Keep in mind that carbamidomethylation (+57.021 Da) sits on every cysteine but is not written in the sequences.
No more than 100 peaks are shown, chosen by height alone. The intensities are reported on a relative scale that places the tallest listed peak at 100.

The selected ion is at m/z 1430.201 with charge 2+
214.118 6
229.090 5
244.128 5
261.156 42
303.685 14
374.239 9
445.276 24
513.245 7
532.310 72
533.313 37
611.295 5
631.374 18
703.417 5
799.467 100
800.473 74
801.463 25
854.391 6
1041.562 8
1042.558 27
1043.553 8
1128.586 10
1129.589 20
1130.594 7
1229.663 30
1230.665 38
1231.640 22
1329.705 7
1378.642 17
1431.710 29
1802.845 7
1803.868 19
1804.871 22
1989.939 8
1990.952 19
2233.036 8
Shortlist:
- VNNSTLGGGAWGDNSTVTSGGQPAVSAINK (confidence 90%)
PTMs: none | Formula: C119H191N37O45 | Share of listed intensity explained: 63% | Bonds covered: 10 of 29 | Neutral mass: 2858.387 Da | Stretches of unproven order: V1-N2, N3-V17, G20-Q22, P23-A24, N29-K30
Peaks accounted for:
- 214.118: b2
- 229.090: int. NN
- 244.128: y2-NH3
- 261.156: y2
- 374.239: y3
- 445.276: y4
- 532.310: y5
- 533.313: y5 isotope
- 631.374: y6
- 799.467: y8
- 800.473: y8 isotope
- 854.391: b10-NH3
- 1041.562: y11
- 1128.586: y12
- 1229.663: y13
- 1230.665: y13 isotope

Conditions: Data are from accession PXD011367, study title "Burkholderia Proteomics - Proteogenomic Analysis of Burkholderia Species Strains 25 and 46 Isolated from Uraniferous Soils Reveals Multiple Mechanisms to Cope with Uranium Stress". Sample origin: Burkholderia sp. H5.7(2011). Recorded for this sample: strain: SRS-46; genome: SAMN08567954; material: cells; treatment: uranyl nitrate; dose: 1000 µM uranium; time: 1 day; medium: 4 M medium with 0.04% yeast extract. The digest was prepared with trypsin. Recorded on Q Exactive.